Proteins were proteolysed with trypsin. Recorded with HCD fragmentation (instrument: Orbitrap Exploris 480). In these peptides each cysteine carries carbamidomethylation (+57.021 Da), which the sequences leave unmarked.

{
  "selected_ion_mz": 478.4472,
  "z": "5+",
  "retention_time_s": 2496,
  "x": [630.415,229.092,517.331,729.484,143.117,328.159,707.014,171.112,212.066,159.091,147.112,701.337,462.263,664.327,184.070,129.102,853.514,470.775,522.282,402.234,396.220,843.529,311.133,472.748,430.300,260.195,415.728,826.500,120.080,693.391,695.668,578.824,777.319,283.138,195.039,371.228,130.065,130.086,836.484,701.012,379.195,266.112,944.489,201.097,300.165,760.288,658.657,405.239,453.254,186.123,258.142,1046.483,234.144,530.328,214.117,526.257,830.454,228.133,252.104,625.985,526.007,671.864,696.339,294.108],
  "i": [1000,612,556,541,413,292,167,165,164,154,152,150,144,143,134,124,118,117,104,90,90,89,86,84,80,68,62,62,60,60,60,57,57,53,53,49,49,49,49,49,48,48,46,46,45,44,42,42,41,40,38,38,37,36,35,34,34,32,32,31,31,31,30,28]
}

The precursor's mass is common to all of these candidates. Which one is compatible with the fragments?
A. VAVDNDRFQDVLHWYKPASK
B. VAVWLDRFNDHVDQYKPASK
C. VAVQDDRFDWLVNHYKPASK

C. A count of matched b and y ions gives 7 for A, 8 for B and 17 for C.

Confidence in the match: 0.99
Identified fragments: 120.08 = imm F | 129.10 = y1-H2O | 130.09 = y1-NH3 | 143.12 = a2 | 147.11 = y1 | 159.09 = imm W | 171.11 = b2 | 234.14 = y2 | 402.23 = y4 | 415.73 = y7^2 | 472.75 = y8^2 | 522.28 = y9^2 | 530.33 = y5 | 578.82 = y10^2 | 625.99 = y15^3 | 664.33 = y16^3 | 671.86 = y11^2 | 693.39 = y6 | 707.01 = y17^3 | 830.45 = y7 | 944.49 = y8 | 1046.48 = b9